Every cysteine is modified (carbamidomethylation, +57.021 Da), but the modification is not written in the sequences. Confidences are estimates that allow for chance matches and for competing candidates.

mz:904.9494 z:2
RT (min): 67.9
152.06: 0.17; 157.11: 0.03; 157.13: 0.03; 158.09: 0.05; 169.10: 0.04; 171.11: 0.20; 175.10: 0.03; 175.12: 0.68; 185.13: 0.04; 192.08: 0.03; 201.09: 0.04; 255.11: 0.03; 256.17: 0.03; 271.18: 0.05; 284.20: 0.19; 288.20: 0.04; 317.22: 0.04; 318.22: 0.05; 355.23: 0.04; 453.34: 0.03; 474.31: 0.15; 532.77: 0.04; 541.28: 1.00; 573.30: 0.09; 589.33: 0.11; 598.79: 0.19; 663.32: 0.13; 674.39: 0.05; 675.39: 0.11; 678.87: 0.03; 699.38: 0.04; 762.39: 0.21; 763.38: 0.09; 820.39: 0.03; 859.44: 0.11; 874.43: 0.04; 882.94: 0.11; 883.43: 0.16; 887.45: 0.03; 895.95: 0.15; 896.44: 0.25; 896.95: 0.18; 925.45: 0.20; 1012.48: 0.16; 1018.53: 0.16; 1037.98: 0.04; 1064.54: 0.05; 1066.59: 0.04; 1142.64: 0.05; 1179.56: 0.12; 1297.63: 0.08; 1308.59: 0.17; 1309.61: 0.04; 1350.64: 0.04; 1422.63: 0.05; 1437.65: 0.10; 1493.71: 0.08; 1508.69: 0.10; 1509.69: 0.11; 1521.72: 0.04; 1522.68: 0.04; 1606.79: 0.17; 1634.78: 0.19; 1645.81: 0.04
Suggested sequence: VALAEEDRYGGTCVIR
Conf.: 99%
Formula: C76H125N23O26S
Intensity explained: 65%
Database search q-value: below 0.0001
Protein: Glutathione reductase (gor, Q5LTT4)
Measured neutral mass: 1807.884 Da
Order not fixed by the main ion series: V1-A2, G10-C13
What each peak is: 175.12 [y1], 288.20 [y2], 762.39 [y7], 925.45 [y8], 541.28 [y9++], 598.79 [y10++], 663.32 [y11++], 171.11 [b2], 284.20 [b3], 355.23 [b4], 1422.63 [b13], 1634.78 [b15], 157.11 [y1-H2O], 158.09 [y1-NH3], 271.18 [y2-NH3], 1064.54 [y9-NH3], 532.77 [y9-NH3++], 1179.56 [y10-NH3], 1308.59 [y11-NH3], 1437.65 [y12-NH3], 1508.69 [y13-NH3], 1606.79 [a15], 895.95 [parent-H2O++], 896.44 [parent-NH3++], 157.13 [int. AL-CO], 185.13 [int. AL], 201.09 [int. AE], 256.17 [int. ALA], 1509.69 [y13-NH3 iso1]

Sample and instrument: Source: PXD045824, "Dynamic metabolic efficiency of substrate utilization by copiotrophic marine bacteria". Organisms in this study: Alteromonas macleodii and Ruegeria pomeroyi DSS-3. The protease used was trypsin. Measurements were performed with Orbitrap Fusion as the instrument.